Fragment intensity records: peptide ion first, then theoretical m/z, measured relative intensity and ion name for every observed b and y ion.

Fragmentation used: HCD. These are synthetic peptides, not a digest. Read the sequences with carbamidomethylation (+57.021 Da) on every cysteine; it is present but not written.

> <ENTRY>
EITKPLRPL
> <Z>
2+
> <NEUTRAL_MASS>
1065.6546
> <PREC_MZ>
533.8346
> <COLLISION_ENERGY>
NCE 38
229.155 = 7 (y2+)
243.134 = 6 (b2+)
298.200 = 3 (y5++)
362.247 = 2 (y6++)
385.256 = 3 (y3+)
468.287 = 1 (b8++)
498.340 = 4 (y4+)
595.393 = 100 (y5+)
723.488 = 13 (y6+)
824.535 = 30 (y7+)

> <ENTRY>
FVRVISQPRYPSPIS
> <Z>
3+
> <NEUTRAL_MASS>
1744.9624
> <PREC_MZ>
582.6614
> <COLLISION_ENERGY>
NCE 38
106.050 = 9 (y1+)
247.144 = 2 (b2+)
316.187 = 3 (y3+)
351.719 = 1 (b6++)
403.245 = 5 (b3+)
502.314 = 3 (b4+)
542.325 = 17 (b9++)
623.856 = 18 (b10++)
672.383 = 4 (b11++)
715.899 = 100 (b12++)
764.425 = 2 (b13++)
820.967 = 2 (b14++)
830.488 = 6 (b7+)
916.489 = 2 (y8+)

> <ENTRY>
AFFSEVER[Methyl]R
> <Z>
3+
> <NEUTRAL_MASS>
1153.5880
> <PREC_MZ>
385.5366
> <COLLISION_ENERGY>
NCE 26
173.121 = 2 (y2++)
175.119 = 2 (y1+)
219.113 = 5 (b2+)
287.177 = 3 (y4++)
345.236 = 3 (y2+)
351.698 = 2 (y5++)
395.214 = 17 (y6++)
468.749 = 100 (y7++)
542.283 = 19 (y8++)

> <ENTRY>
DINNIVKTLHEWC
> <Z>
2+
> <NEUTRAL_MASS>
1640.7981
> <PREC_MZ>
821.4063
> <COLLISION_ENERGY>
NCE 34
179.048 = 93 (y1+)
229.118 = 61 (b2+)
343.161 = 54 (b3+)
365.128 = 75 (y2+)
457.204 = 100 (b4+)
487.232 = 3 (y7++)
494.170 = 7 (y3+)
536.766 = 2 (y8++)
570.288 = 56 (b5+)
574.825 = 25 (b10++)
593.308 = 3 (y9++)
631.229 = 66 (y4+)
639.346 = 41 (b11++)
650.329 = 4 (y10++)
669.357 = 10 (b6+)
707.351 = 11 (y11++)
732.386 = 4 (b12++)
744.313 = 15 (y5+)
763.893 = 2 (y12++)
845.361 = 26 (y6+)
898.499 = 15 (b8+)
973.456 = 45 (y7+)
1011.583 = 15 (b9+)
1072.524 = 61 (y8+)
1148.642 = 12 (b10+)
1185.609 = 12 (y9+)
1277.685 = 14 (b11+)
1299.651 = 9 (y10+)
1413.694 = 7 (y11+)

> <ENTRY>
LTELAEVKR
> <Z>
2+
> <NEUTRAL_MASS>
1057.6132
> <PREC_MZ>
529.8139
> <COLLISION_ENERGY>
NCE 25
175.119 = 16 (y1+)
215.139 = 54 (b2+)
301.685 = 1 (y5++)
303.214 = 8 (y2+)
344.182 = 36 (b3+)
358.227 = 10 (y6++)
402.282 = 13 (y3+)
422.748 = 67 (y7++)
457.266 = 13 (b4+)
473.272 = 100 (y8++)
528.303 = 8 (b5+)
531.325 = 42 (y4+)
602.362 = 91 (y5+)
657.345 = 4 (b6+)
715.446 = 58 (y6+)
756.414 = 3 (b7+)
844.489 = 92 (y7+)
945.536 = 21 (y8+)

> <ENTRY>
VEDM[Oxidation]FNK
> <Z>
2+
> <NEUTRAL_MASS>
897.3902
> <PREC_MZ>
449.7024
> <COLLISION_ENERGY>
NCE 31
147.113 = 10 (y1+)
229.118 = 37 (b2+)
261.156 = 25 (y2+)
344.145 = 6 (b3+)
408.224 = 23 (y3+)
491.181 = 2 (b4+)
555.260 = 24 (y4+)
670.286 = 99 (y5+)
799.329 = 100 (y6+)

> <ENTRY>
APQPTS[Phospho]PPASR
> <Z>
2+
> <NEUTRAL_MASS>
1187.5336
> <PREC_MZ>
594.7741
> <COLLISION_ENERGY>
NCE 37
169.097 = 17 (b2+)
175.119 = 17 (y1+)
262.151 = 4 (y2+)
264.150 = 2 (y5++)
297.156 = 12 (b3+)
333.188 = 2 (y3+)
430.241 = 14 (y4+)
446.700 = 11 (y8++)
527.294 = 100 (y5+)
559.255 = 3 (y10++)
694.292 = 2 (y6+)
892.392 = 34 (y8+)

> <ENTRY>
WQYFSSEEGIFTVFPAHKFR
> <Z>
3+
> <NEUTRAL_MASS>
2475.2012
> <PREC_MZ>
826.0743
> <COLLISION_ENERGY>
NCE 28
175.119 = 25 (y1+)
315.145 = 67 (b2+)
378.219 = 4 (y6++)
451.753 = 4 (y7++)
478.208 = 17 (b3+)
551.811 = 4 (y9++)
625.346 = 8 (y10++)
710.398 = 17 (y12++)
755.431 = 46 (y6+)
774.920 = 8 (y13++)
882.957 = 33 (y15++)
902.500 = 38 (y7+)
926.473 = 42 (y16++)
1000.007 = 58 (y17++)
1001.568 = 8 (y8+)
1081.539 = 100 (y18++)
1102.616 = 21 (y9+)
1145.568 = 4 (y19++)
1249.684 = 17 (y10+)

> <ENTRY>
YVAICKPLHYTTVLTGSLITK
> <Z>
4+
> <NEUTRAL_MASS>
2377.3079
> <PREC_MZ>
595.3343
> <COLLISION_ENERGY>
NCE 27
147.113 = 8 (y1+)
248.160 = 11 (y2+)
263.139 = 29 (b2+)
334.176 = 21 (b3+)
360.219 = 21 (y7++)
361.245 = 8 (y3+)
416.761 = 8 (y8++)
447.260 = 6 (b4+)
474.329 = 6 (y4+)
541.794 = 3 (b9++)
561.361 = 13 (y5+)
607.291 = 2 (b5+)
618.382 = 59 (y6+)
623.326 = 3 (b10++)
673.850 = 6 (b11++)
706.066 = 8 (y19+++)
719.430 = 100 (y7+)
724.374 = 36 (b12++)
735.386 = 2 (b6+)
773.908 = 48 (b13++)
830.450 = 19 (b14++)
832.514 = 21 (y8+)
945.523 = 5 (b8+)

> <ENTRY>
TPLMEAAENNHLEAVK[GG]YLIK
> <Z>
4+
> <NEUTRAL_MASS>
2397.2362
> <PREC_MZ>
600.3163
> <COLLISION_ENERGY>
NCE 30
147.113 = 77 (y1+)
199.108 = 36 (b2+)
260.197 = 53 (y2+)
312.192 = 43 (b3+)
373.281 = 19 (y3+)
389.745 = 16 (y5++)
439.279 = 9 (y6++)
443.232 = 27 (b4+)
474.797 = 6 (y7++)
519.291 = 18 (y12+++)
536.344 = 71 (y4+)
572.275 = 45 (b5+)
604.772 = 21 (b11++)
643.312 = 45 (b6+)
661.314 = 23 (b12++)
664.390 = 6 (y10++)
696.358 = 9 (y17+++)
713.690 = 9 (b18+++)
714.349 = 22 (b7+)
721.412 = 22 (y11++)
725.835 = 58 (b13++)
761.354 = 100 (b14++)
778.482 = 92 (y5+)
810.888 = 31 (b15++)
842.954 = 63 (y13++)
877.551 = 10 (y6+)
878.473 = 31 (y14++)
913.992 = 28 (y15++)
978.513 = 35 (y16++)
1044.033 = 16 (y17++)